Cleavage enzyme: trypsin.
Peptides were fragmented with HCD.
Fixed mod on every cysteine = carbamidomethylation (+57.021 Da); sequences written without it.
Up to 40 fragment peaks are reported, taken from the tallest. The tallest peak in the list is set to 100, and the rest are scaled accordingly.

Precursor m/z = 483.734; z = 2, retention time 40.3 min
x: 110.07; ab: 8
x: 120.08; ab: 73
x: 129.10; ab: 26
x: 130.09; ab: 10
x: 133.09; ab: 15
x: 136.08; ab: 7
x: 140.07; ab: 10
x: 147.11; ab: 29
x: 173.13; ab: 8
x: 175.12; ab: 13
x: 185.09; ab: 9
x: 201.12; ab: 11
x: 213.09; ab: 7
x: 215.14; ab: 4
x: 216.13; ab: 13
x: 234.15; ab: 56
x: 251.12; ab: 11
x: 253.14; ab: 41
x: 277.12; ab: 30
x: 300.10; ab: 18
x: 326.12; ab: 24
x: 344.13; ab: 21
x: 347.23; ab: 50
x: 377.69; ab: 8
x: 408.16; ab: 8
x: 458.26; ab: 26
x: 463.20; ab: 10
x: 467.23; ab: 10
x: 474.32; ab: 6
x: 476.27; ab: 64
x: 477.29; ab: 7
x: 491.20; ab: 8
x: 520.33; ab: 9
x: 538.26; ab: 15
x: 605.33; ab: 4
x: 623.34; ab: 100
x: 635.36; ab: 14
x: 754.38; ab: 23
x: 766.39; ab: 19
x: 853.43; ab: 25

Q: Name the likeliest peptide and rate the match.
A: (-17.03)-QTMFELSK - 99%

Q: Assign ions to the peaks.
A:
147.11 → y1
234.15 → y2
347.23 → y3
476.27 → y4
623.34 → y5
754.38 → y6
377.69 → y6^2
213.09 → b2
344.13 → b3
491.20 → b4
129.10 → y1-H2O
130.09 → y1-NH3
216.13 → y2-H2O
458.26 → y4-H2O
605.33 → y5-H2O
326.12 → b3-H2O
185.09 → a2
463.20 → a4
173.13 → int(LS-CO)
201.12 → int(LS)
277.12 → int(FE)
408.16 → int(MFE)
120.08 → imm(F)